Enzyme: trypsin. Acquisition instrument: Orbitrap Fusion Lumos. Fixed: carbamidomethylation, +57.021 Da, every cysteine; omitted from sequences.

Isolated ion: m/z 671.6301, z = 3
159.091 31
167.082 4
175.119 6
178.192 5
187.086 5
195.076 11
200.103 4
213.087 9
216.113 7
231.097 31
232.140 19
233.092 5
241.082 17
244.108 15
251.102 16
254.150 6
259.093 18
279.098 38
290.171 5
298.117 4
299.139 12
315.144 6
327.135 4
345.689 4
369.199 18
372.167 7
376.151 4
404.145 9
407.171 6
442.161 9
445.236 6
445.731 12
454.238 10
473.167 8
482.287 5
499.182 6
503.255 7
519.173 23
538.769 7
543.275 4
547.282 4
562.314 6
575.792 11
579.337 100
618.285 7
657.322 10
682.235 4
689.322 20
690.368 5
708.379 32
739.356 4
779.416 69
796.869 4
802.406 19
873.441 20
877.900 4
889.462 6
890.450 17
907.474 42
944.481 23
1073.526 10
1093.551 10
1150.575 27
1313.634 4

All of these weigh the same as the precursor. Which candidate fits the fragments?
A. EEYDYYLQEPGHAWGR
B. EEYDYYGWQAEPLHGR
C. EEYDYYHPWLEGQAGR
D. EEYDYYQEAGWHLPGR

Option B. Count the b and y ions that match: 8 for A, 18 for B, 8 for C and 10 for D.

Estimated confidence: firm
Ions assigned: y1 +R at 175.12, y2 +G at 232.14, y3 +H at 369.20, y4 +L at 482.29, y5 +P at 579.34, y5^2 at 290.17, y6 +E at 708.38, y7 +A at 779.42, y8 +Q at 907.47, y8^2 at 454.24, y9 +W at 1093.55, y9^2 at 547.28, y10 +G at 1150.58, y10^2 at 575.79, y11 +Y at 1313.63, y11^2 at 657.32, y14^2 +YDY at 877.90, b2 +EE at 259.09, y5-NH3 at 562.31, y6-H2O at 690.37, y6-H2O^2 at 345.69, y8-H2O at 889.46, y8-NH3 at 890.45, y8-H2O^2 at 445.24, y8-NH3^2 at 445.73, y9-NH3^2 at 538.77, b2-H2O at 241.08, b3-H2O at 404.15, b4-H2O at 519.17, b5-H2O at 682.24, a2 at 231.10, internal-QA at 200.10, internal-GW-CO at 216.11, internal-GW at 244.11, internal-YD-CO at 251.10, internal-YD at 279.10, internal-YY-CO at 299.14, internal-WQ at 315.14, internal-YY at 327.14, internal-GWQ at 372.17, internal-YGW at 407.17, internal-YDY at 442.16, internal-DYYG at 499.18, imm(W) at 159.09